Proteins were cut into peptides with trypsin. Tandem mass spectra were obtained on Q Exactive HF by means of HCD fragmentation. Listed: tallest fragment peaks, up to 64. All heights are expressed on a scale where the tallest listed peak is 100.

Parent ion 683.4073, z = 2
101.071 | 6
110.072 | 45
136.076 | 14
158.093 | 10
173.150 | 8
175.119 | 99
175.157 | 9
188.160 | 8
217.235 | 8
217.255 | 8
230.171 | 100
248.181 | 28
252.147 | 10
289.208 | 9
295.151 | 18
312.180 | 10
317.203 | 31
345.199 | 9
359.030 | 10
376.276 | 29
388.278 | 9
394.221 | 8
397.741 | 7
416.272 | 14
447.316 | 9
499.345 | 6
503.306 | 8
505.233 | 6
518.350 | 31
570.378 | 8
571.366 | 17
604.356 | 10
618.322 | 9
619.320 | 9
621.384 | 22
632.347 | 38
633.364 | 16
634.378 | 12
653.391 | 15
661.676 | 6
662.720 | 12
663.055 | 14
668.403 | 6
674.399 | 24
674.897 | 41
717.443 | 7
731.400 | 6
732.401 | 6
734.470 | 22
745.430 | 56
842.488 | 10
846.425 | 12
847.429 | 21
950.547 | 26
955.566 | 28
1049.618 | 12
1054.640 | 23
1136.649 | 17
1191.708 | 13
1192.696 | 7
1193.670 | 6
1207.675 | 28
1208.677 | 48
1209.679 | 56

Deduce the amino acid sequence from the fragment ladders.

Neutral mass 1364.800 Da (precursor m/z 683.4073, 2+).

The y-ion series, read from the C-terminus, with a start of 19.018 (water plus a proton):
y1 175.119: +156.101 = R
y2 312.180: +137.061 = H
y 621.384: +309.204 = unidentified residues
y 734.470: +113.086 = L/I
y 950.547: +216.077 = a gap consistent with D + T, or E + S
y 1049.618: +99.071 = V
The gap from the last y ion to the whole peptide (MH+) is 316.19, which corresponds to S with the terminal +229.16

b ladder as read from the N-terminus, with a proton (1.007) as the base:
b1 317.203: +316.196 = S with the terminal +229.16
b2 416.272: +99.069 = V
b3 503.306: +87.034 = S
b4 632.347: +129.041 = E
b5 745.430: +113.083 = L/I
b6 842.488: +97.058 = P
b7 955.566: +113.078 = L/I
b8 1054.640: +99.074 = V
b9 1191.708: +137.068 = H
From the last b ion up to MH+ less water: 156.09 = R

Peptide: [TMT6plex]-SVSELPIVHR | calculated mass: 1364.798 Da. The mass differences alone cannot distinguish L from I.

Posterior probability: 99%
Peak assignments: 175.119 y1 | 312.180 y2 | 621.384 y5 | 734.470 y6 | 950.547 y8 | 1049.618 y9 | 317.203 b1 | 416.272 b2 | 503.306 b3 | 632.347 b4 | 745.430 b5 | 842.488 b6 | 955.566 b7 | 1054.640 b8 | 1191.708 b9 | 158.093 y1-NH3 | 295.151 y2-NH3 | 394.221 y3-NH3 | 604.356 y5-NH3 | 717.443 y6-NH3 | 289.208 a1 | 388.278 a2 | 674.399 precursor-H2O++ | 674.897 precursor-NH3++ | 110.072 immonium H | 230.171 tag ion